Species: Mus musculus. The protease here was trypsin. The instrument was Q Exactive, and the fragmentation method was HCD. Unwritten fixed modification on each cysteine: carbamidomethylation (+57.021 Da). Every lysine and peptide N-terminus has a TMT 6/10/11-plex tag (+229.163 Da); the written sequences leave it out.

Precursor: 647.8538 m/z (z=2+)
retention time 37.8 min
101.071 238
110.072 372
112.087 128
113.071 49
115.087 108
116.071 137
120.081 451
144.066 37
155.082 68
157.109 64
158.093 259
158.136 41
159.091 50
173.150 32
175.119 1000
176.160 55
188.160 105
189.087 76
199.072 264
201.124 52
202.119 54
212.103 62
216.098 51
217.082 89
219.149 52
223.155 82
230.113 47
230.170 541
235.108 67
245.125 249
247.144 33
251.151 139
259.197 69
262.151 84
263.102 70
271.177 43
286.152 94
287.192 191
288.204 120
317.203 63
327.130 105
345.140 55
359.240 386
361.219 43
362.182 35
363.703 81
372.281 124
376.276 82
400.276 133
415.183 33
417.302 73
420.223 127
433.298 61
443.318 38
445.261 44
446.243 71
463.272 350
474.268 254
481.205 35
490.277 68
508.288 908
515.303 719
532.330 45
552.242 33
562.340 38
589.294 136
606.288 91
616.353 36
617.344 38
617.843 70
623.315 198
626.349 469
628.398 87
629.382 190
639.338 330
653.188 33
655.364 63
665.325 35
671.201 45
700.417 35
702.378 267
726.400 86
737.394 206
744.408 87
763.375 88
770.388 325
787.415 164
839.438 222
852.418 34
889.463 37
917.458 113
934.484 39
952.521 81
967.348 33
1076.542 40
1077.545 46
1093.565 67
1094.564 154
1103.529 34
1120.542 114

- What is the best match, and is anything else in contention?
  GLDR[+0.9840]DFVSR
Match confidence: 90%

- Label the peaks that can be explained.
  112.087 = imm. R-NH3; 120.081 = imm. F; 157.109 = y1-H2O; 158.093 = y1-NH3; 175.119 = y1; 219.149 = internal FV-CO; 230.170 = cleaved tag; 235.108 = internal DF-CO; 245.125 = y2-NH3; 247.144 = internal FV; 259.197 = a1; 262.151 = y2; 263.102 = internal DF; 287.192 = b1; 361.219 = y3; 372.281 = a2; 400.276 = b2; 490.277 = y4-H2O; 508.288 = y4; 515.303 = b3; 606.288 = y5-NH3; 623.315 = y5; 639.338 = parent-NH3++; 655.364 = b4-NH3; 763.375 = y6-NH3; 770.388 = b5-NH3; 787.415 = b5; 917.458 = b6-NH3; 934.484 = b6

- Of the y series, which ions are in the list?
  y1, y2, y3, y4 and y5.